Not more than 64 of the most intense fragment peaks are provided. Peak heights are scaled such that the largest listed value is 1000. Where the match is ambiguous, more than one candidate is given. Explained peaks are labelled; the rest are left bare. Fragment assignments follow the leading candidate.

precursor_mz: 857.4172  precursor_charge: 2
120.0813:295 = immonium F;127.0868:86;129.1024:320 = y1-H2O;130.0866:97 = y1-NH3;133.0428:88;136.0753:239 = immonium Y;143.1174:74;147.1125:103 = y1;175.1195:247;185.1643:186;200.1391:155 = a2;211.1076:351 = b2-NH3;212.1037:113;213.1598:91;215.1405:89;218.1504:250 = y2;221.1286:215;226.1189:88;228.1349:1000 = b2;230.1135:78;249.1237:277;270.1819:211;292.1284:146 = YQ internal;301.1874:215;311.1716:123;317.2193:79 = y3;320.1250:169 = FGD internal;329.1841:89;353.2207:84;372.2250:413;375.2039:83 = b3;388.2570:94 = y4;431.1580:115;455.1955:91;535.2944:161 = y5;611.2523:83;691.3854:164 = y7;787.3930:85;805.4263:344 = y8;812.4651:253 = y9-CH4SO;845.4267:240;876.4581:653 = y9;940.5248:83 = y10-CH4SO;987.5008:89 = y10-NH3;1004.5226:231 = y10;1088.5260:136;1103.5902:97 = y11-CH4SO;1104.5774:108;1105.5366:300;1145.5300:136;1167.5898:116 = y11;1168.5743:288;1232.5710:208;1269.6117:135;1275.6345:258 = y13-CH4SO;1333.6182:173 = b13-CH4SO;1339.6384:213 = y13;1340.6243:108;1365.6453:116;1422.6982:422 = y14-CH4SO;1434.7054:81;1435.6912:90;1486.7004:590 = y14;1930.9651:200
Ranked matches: {"VQFGDYQANGVM(ox)AVAK": "99%"}
Modified residues: oxidation on M12
Molecular formula: C75H116N20O24S
Monoisotopic mass: 1712.8192 Da
Error: +0.4 ppm
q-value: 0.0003

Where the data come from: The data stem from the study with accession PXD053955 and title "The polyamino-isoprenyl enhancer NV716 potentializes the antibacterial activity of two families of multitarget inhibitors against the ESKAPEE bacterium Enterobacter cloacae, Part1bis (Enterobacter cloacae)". Material from Enterobacter cloacae was analysed. Experimental condition: strain: ATCC 23355; material: cell lysate; extract: streptavidin enrichment of click-labelled proteins. Protein cleavage by trypsin. Analysis was carried out on Q Exactive Plus. Multiply charged fragments may be listed at their singly charged m/z, since the data were charge-deconvoluted.